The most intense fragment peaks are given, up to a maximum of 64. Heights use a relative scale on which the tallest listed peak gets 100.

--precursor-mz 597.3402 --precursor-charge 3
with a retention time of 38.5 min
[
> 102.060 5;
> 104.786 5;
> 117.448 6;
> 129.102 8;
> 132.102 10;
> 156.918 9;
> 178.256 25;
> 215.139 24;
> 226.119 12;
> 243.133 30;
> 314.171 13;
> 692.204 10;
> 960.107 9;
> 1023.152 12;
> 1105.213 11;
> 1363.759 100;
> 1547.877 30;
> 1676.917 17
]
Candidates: {"IEAIPQIDKYLK(+57.02)SSK": "less likely", "IEAIPQIDK(+57.02)YLKSSK": "less likely", "IEAIPQID(+57.02)KYLKSSK": "less likely"}
The site of the modification is ambiguous.
Neutral mass: 1788.999 Da
Marked peaks for the first candidate: {"1363.76": "y(11)", "1547.88": "y(13)", "1676.92": "y(14)", "243.13": "b(2)", "314.17": "b(3)", "129.10": "y(1)-H2O", "215.14": "a(2)", "226.12": "int(PQ)"}

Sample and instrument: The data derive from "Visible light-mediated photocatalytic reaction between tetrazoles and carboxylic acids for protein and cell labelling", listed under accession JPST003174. The sample: material: glutathione S-transferase protein. Proteins were cut into peptides with trypsin. MS/MS fragmentation: HCD.